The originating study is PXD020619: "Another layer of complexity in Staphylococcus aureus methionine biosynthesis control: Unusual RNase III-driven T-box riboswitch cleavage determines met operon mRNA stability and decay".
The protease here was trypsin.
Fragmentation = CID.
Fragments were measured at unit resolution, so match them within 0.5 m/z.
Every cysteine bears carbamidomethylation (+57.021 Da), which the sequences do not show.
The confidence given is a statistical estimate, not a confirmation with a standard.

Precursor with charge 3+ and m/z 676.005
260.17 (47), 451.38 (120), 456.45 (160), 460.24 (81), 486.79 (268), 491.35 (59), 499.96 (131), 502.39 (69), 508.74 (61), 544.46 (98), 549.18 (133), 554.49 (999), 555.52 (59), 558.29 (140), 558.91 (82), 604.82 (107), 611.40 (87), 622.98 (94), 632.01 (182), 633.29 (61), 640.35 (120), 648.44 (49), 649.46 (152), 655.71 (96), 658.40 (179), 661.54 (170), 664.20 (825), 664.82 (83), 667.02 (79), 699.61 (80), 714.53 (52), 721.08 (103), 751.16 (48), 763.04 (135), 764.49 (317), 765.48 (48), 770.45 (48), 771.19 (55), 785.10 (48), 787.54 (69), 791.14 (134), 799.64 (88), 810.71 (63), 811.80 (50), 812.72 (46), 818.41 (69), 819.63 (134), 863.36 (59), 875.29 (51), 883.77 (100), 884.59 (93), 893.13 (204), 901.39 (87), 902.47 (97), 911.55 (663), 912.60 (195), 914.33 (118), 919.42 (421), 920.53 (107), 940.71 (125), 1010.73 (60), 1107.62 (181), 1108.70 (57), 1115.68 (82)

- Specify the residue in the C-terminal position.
  That is lysine (K).

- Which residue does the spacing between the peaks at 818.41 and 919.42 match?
  A difference of 101.01 is observed; it matches threonine (T), residue mass 101.05.

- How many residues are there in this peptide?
  Length: 16 residues.

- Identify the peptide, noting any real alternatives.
  QYHPYETPVFDFIEIK (confidence 99%)

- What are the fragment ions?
  260.17 is y2, 456.45 is y7^2+, 460.24 is b7^2+, 499.96 is b8-18^2+, 502.39 is y4, 508.74 is b8^2+, 554.49 is y9^2+, 558.29 is b9^2+, 604.82 is y10^2+, 622.98 is b10-18^2+, 632.01 is b10^2+, 649.46 is y5, 751.16 is y12^2+, 763.04 is b12^2+, 764.49 is y6, 765.48 is y6 isotope, 799.64 is y13^2+, 818.41 is b6, 819.63 is b13^2+, 901.39 is b7-18, 902.47 is b7-17, 911.55 is y7, 912.60 is y7 isotope, 919.42 is b7, 920.53 is b7 isotope, 940.71 is b15^2+ or y15-18^2+, 1010.73 is y8, 1107.62 is y9, 1108.70 is y9 isotope, 1115.68 is b9

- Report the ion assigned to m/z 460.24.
  mz=460.24; ion=b7^2+; description=the first 7 residues (QYHPYET), charge 2+